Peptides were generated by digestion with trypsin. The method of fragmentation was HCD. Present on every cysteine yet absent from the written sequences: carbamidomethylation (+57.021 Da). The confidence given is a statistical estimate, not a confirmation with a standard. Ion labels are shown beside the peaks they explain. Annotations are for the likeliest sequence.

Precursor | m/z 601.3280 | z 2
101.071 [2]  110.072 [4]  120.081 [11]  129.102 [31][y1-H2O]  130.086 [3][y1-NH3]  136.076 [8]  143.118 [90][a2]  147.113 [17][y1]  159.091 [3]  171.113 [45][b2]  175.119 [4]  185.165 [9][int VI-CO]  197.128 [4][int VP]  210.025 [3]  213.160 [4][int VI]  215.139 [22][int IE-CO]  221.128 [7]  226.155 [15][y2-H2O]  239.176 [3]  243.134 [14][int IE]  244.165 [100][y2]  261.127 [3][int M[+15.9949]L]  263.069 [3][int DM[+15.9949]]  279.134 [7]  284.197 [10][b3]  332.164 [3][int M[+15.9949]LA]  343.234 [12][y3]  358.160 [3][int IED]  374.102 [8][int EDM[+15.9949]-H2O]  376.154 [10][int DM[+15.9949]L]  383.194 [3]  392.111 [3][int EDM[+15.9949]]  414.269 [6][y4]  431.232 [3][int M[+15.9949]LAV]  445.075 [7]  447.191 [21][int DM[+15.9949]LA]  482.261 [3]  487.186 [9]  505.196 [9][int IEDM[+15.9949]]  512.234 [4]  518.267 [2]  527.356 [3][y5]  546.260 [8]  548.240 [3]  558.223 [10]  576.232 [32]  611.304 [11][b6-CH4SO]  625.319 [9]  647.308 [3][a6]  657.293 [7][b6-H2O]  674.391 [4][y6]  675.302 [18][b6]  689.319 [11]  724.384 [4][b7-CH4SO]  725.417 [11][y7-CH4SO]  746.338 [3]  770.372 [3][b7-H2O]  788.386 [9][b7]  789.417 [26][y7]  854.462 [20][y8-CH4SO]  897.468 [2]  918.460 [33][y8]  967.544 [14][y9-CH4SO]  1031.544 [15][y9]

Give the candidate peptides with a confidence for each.
#1 AVIEDM[+15.9949]LAVPK	0.99

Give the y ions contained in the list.
y1, y2, y3, y4, y5, y6, y7, y8 and y9.

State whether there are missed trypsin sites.
None present.